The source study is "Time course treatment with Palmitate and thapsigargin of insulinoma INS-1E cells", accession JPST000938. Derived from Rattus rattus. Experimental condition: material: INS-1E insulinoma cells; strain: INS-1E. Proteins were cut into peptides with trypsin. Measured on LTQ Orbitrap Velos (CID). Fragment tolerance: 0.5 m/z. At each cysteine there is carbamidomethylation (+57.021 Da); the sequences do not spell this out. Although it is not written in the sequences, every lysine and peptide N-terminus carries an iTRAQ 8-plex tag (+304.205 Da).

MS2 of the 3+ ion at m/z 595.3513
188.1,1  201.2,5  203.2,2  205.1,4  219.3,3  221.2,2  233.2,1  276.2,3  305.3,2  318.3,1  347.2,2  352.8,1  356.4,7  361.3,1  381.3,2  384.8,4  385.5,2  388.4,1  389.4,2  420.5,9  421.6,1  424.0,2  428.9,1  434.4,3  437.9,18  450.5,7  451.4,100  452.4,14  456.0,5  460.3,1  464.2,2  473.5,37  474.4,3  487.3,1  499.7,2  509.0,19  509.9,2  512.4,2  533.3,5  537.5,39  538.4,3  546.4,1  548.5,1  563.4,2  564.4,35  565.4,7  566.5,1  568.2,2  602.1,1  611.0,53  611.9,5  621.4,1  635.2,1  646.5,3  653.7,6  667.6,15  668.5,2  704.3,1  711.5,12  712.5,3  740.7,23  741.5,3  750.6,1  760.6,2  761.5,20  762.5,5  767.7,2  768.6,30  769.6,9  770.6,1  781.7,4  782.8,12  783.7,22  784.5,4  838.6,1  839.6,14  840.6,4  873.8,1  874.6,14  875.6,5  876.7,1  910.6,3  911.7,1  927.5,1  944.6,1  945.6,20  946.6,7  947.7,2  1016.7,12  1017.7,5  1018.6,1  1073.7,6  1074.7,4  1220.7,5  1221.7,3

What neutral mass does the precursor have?
Taking the proton mass 1.00728 off the m/z and then multiplying by 3 gives 1783.032 Da.

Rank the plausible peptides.
EVLDIAAGM(ox)IK
Confidence: firm, 99%

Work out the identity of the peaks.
[(451.4, "y1"), (564.4, "y2"), (711.5, "y3"), (356.4, "y3++"), (768.6, "y4"), (384.8, "y4++"), (839.6, "y5"), (420.5, "y5++"), (910.6, "y6"), (456.0, "y6++"), (533.3, "b2"), (646.5, "b3"), (761.5, "b4"), (874.6, "b5"), (437.9, "b5++"), (945.6, "b6"), (473.5, "b6++"), (1016.7, "b7"), (509.0, "b7++"), (1073.7, "b8"), (537.5, "b8++"), (1220.7, "b9"), (611.0, "b9++"), (667.6, "b10++"), (452.4, "y1 13C"), (565.4, "y2 13C"), (712.5, "y3 13C"), (762.5, "b4 13C"), (769.6, "y4 13C"), (840.6, "y5 13C"), (875.6, "b5 13C"), (911.7, "y6 13C"), (946.6, "b6 13C"), (1017.7, "b7 13C"), (1074.7, "b8 13C"), (1221.7, "b9 13C")]

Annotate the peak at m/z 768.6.
The ion y4 accounts for m/z 768.6: the last 4 residues (GMIK), charge 1+.

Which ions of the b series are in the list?
b2, b3, b4, b5, b6, b7, b8, b9 and b10.